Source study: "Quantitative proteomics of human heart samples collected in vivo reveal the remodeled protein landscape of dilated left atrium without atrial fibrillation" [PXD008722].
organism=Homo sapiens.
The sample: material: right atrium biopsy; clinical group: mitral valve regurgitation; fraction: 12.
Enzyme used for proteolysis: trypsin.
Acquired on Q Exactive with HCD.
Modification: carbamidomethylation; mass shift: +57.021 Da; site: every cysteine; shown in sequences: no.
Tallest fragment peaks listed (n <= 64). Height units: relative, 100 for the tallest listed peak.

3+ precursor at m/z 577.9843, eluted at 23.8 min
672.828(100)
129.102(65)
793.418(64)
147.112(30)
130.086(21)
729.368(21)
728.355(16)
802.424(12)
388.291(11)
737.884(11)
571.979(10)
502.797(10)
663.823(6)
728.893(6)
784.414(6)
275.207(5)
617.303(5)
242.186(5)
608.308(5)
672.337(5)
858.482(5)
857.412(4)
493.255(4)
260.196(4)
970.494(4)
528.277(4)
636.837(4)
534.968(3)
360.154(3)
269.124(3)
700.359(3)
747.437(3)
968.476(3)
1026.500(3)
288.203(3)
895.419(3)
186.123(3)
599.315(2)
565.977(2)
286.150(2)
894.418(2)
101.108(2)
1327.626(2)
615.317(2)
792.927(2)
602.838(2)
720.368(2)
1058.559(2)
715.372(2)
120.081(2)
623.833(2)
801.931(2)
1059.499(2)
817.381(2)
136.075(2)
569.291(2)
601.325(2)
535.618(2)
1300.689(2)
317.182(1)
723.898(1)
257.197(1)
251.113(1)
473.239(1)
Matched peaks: imm K 101.108, imm F 120.081, y1-18 129.102, y1-17 130.086, y1 147.112, int. LK 242.186, y2-18 257.197, b2-17 269.124, y2 275.207, b2 286.150, y5-17(2+) 317.182, int. PFD 360.154, y3 388.291, int. PFDL 473.239, b8(2+) 493.255, y8(2+) 502.797, b4 528.277, y13(3+) 534.968, precursor-18(3+) 571.979, b5 599.315, y10(2+) 602.838, b10(2+) 615.317, b11-18(2+) 663.823, b11(2+) 672.828, a6 700.359, b12-18(2+) 720.368, y12(2+) 723.898, b6 728.355, b12(2+) 729.368, y6 747.437, b13-18(2+) 784.414, b13(2+) 793.418, b8-17 968.476, b11-17 1327.626
Proposed peptide: ERLEAQ(deam)TRPFDLKK
Confidence in the match: 0.99
Alternative assignments: none close
Elemental formula: C76H126N22O24
Monoisotopic mass: 1730.9315 Da
Error: -0.3 ppm
Share of listed intensity explained: 80%
Protein match: Myosin-7 (MYH7, P12883)
Taxon: Homo sapiens
Order not fixed by the main ion series: L3-E4, T7-R8, P9-F10